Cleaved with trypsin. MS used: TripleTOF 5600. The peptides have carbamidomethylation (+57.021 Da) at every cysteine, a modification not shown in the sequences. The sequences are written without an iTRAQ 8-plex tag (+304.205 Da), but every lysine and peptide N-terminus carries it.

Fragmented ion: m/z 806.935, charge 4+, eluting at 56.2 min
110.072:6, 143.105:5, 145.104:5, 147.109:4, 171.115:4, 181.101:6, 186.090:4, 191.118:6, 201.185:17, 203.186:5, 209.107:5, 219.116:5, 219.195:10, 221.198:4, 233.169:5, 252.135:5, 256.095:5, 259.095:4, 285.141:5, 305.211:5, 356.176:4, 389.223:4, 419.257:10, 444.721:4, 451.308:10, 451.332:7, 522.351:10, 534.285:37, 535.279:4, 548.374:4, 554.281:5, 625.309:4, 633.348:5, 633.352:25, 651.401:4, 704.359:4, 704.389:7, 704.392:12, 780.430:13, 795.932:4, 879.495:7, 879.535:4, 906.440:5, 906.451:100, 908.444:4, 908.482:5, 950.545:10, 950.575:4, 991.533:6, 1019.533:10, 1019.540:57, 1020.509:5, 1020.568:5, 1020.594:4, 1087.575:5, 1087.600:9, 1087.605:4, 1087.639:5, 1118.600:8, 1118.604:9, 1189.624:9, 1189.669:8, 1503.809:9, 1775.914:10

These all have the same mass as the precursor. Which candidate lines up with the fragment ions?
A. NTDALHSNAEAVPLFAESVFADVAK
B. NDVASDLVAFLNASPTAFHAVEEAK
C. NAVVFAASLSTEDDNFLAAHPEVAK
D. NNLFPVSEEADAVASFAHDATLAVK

NDVASDLVAFLNASPTAFHAVEEAK, listed as B.

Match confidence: very strong, 99%
What each peak is:
m/z 110.072: imm H
m/z 171.115: internal VA
m/z 259.095: internal EE
m/z 305.211: tag ion
m/z 419.257: b(1)+
m/z 522.351: y(2)+
m/z 534.285: b(2)+
m/z 625.309: internal PTAFHA
m/z 633.352: b(3)+
m/z 651.401: y(3)+
m/z 704.389: b(4)+
m/z 780.430: y(4)+
m/z 795.932: y(12)++
m/z 879.495: y(5)+
m/z 906.451: b(6)+
m/z 950.545: y(6)+
m/z 991.533: a(7)+
m/z 1019.533: b(7)+
m/z 1087.605: y(7)+
m/z 1118.600: b(8)+
m/z 1189.624: b(9)+
m/z 1503.809: y(11)+
m/z 1775.914: y(14)+